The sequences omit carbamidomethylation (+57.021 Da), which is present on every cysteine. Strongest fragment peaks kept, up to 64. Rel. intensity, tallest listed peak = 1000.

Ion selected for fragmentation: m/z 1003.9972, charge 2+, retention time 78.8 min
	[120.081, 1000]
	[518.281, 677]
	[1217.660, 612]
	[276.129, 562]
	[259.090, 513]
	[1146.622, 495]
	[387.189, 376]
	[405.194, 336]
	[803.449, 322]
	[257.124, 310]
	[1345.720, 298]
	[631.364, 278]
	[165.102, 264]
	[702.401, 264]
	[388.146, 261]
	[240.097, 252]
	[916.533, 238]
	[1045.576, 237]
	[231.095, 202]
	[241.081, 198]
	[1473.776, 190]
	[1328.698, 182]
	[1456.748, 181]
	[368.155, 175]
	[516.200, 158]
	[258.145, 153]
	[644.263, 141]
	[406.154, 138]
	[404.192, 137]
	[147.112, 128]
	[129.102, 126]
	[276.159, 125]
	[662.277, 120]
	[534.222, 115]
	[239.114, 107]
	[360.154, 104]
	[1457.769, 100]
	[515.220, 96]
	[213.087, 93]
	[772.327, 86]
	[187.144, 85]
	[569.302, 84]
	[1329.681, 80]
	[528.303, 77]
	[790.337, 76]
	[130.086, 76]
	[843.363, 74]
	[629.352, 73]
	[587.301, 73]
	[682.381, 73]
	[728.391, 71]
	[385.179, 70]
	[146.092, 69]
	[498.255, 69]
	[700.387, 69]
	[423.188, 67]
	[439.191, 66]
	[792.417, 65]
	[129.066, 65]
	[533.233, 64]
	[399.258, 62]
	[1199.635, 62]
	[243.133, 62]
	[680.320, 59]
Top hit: EEFQQQATELTAIIEEK 0.99
PTMs: none
Chemical formula: C87H139N21O33
Calculated mass: 2005.9844 Da
Precursor error: -2.3 ppm
Matched intensity: 72%
Cleavages seen: 13 of 16
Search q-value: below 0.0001
Protein: Golgin subfamily A member 1 (Golga1, Q9CW79)
Position in protein: 494-510
Species: Mus musculus
Order taken from the database: F3-Q4
Marked peaks:
m/z 120.081: immonium F
m/z 129.102: y1-H2O+
m/z 130.086: y1-NH3+
m/z 147.112: y1+
m/z 231.095: a2+
m/z 241.081: b2-H2O+
m/z 243.133: internal-EL
m/z 257.124: internal-QQ
m/z 258.145: y2-H2O+
m/z 259.090: b2+
m/z 387.189: y3-H2O+
m/z 388.146: b3-H2O+
m/z 399.258: internal-LTAI
m/z 404.192: internal-FQQ
m/z 405.194: y3+
m/z 518.281: y4+
m/z 533.233: internal-EFQQ
m/z 534.222: b4+
m/z 631.364: y5+
m/z 644.263: b5-H2O+
m/z 662.277: b5+
m/z 702.401: y6+
m/z 728.391: y13-H2O++
m/z 772.327: b6-H2O+
m/z 790.337: b6+
m/z 792.417: y14-H2O++
m/z 803.449: y7+
m/z 843.363: b7-H2O+
m/z 916.533: y8+
m/z 1045.576: y9+
m/z 1146.622: y10+
m/z 1217.660: y11+
m/z 1328.698: y12-NH3+
m/z 1345.720: y12+
m/z 1456.748: y13-NH3+
m/z 1473.776: y13+

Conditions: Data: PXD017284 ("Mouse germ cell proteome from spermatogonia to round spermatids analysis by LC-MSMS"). Sample species: Mus musculus. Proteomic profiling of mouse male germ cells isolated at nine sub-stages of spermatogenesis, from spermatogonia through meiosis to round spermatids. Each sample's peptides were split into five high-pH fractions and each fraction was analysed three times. Sample details: material: male germ cells; time: round spermatids; fraction: fraction 1. Protein digestion was performed with trypsin. Tandem mass spectra were obtained on Q Exactive HF by means of HCD fragmentation.